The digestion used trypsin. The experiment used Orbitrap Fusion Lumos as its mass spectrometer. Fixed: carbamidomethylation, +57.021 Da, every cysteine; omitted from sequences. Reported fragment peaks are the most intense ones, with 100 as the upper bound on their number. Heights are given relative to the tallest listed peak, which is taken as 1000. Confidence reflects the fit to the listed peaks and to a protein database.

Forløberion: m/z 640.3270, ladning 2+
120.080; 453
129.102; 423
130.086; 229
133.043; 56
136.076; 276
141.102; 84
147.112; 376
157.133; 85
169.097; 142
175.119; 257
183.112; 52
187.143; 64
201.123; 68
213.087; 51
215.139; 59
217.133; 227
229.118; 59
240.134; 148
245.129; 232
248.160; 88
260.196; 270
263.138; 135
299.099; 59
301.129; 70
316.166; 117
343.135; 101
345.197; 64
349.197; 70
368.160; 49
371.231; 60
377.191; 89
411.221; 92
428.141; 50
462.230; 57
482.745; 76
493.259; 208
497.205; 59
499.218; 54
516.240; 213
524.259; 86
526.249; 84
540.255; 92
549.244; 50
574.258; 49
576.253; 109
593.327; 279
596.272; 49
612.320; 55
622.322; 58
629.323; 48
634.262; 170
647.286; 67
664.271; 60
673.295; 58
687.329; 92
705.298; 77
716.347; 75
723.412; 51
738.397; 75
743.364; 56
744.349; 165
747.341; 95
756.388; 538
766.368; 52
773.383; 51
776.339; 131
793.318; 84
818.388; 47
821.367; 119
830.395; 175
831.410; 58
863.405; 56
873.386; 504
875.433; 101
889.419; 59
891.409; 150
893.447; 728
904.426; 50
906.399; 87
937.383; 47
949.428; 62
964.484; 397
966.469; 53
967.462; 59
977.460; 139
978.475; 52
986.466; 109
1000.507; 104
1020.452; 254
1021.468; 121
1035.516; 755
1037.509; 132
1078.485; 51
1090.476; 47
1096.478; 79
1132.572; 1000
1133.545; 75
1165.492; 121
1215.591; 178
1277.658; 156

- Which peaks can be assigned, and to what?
  Imm-F at 120.080, y1-H2O at 129.102, y1-NH3 at 130.086, Imm-Y at 136.076, internal-PA-CO at 141.102, y1 at 147.112, internal-PA at 169.097, a2 at 217.133, internal-PAA at 240.134, b2 at 245.129, y2 at 260.196, internal-HY at 301.129, b3 at 316.166, internal-YGF at 368.160, y3-H2O at 371.231, internal-PAAH at 377.191, y8++ at 482.745, b5 at 524.259, internal-PAAHY at 540.255, y5 at 593.327, b6 at 687.329, a7 at 716.347, b7 at 744.349, y6 at 756.388, y7-H2O at 875.433, b8 at 891.409, y7 at 893.447, y8 at 964.484, b9 at 1020.452, y9 at 1035.516, y10 at 1132.572, b10 at 1133.545

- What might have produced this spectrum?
  - FPAAHYGFELK: 0.99

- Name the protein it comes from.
  Lipid transport open beta-sheet domain-containing protein (g.43787, A0A1B6FPT1, Cuerna arida), residues 20 to 30.

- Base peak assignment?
  m/z 1132.572 is y10: the last 10 residues (PAAHYGFELK), charge 1+.